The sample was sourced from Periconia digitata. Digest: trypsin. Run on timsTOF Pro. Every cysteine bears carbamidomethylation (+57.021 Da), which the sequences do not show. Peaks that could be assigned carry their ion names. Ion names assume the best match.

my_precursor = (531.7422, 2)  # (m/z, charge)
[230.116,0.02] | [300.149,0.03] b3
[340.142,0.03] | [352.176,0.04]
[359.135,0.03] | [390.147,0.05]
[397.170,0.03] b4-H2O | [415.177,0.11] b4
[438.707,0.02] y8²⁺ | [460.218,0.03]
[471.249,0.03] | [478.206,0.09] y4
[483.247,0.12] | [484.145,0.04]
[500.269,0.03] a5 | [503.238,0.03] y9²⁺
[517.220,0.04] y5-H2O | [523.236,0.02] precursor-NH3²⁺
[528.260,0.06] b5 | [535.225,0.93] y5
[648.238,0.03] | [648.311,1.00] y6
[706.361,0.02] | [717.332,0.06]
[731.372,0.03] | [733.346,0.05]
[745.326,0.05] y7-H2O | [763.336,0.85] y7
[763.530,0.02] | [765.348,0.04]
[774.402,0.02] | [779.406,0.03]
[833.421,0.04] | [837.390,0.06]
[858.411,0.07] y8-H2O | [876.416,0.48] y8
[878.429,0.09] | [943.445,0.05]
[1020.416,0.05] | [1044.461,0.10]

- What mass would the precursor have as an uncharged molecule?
  It is 1061.470 Da, since (m/z − 1.00728) × 2 gives that value.

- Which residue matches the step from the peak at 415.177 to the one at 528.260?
  The gap comes to 113.083. The residue that fits is leucine or isoleucine (L/I), residue mass 113.084.

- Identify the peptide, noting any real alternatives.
  GELDLGGMDR, probability 99%

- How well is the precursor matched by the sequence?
  The m/z calculates to 531.7479, so the error is -10.6 ppm.

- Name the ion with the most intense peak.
  Identity of m/z 648.311: y6 - the last 6 residues (LGGMDR), charge 1+.